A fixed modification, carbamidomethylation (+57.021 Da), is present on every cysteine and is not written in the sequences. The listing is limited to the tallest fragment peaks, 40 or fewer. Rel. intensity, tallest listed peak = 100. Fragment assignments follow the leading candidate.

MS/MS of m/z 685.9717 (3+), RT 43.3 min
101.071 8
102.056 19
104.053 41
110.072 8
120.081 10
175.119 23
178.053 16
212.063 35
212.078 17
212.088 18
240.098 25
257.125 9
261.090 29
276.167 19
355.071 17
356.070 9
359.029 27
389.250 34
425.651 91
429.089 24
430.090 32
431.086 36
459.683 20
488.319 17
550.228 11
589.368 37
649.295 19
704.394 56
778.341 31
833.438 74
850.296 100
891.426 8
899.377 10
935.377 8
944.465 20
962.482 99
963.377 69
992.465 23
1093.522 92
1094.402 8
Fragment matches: y1 at 175.119; y2 at 276.167; y3 at 389.250; y4 at 488.319; y5 at 589.368; y6 at 704.394; y7 at 833.438; y8 at 962.482; y9 at 1093.522; b7 at 850.296; b7^2 at 425.651; b8 at 963.377; y8-18 at 944.465; internal ME at 261.090; immonium E at 102.056; immonium M at 104.053; immonium H at 110.072
Leading candidate: HAM[+15.9949]YCNGLMEEDTVLTR
Match confidence: 99%
Mods: oxidation on M3
Molecular formula: C84H134N24O30S3
Monoisotopic mass: 2054.8860 Da
Species: Homo sapiens

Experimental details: Species of origin: Homo sapiens. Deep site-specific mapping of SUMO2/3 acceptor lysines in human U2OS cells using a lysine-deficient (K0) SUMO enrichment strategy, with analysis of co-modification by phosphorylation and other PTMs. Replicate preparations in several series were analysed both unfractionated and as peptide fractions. The sample: strain: U2OS; material: cells; method: Q Exactive HF; fraction: F2. Proteolytic enzyme: trypsin. MS2 fragmentation method: HCD.